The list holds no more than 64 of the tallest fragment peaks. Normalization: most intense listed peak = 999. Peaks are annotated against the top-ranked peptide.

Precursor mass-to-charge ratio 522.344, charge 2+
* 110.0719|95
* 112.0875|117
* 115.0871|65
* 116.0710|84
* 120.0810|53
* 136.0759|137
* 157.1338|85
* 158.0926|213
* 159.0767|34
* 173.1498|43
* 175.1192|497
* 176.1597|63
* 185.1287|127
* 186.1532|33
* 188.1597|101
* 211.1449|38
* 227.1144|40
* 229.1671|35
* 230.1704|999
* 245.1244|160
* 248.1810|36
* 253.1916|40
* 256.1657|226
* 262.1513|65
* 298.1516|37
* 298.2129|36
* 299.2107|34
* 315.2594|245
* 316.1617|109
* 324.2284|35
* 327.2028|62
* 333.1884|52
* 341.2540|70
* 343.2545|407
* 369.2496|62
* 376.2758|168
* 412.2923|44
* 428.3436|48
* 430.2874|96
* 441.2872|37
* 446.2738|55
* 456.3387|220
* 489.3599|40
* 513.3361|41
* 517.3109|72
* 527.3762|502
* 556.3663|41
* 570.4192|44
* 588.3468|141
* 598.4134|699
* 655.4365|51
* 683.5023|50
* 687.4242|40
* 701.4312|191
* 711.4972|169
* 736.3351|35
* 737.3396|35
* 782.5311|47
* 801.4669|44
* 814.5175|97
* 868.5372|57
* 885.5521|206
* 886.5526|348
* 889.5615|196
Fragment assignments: y1 175.1192; y2 262.1513; y3 333.1884; y4 446.2738; y5 517.3109; y7 701.4312; b1 343.2545; b3 527.3762; b4 598.4134; b5 711.4972; b6 782.5311; y1-NH3 158.0926; y2-NH3 245.1244; y3-NH3 316.1617; a1 315.2594; a4 570.4192; a5 683.5023; p-H2O++ 513.3361; int. AL-CO 157.1338; int. AS 159.0767; int. AL 185.1287; int. ALA 256.1657; int. LAL 298.2129; int. ALAL 369.2496; immonium R-NH3 112.0875; tag ion 230.1704
Ranking:
* [TMT6plex]-IALALASR: 65%
* [TMT6plex]-ILAALASR: 35%

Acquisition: Sample source (organism): Mus musculus. Recorded for this sample: material: skeletal muscle. The proteins underwent trypsin digestion. MS instrument: Q Exactive HF.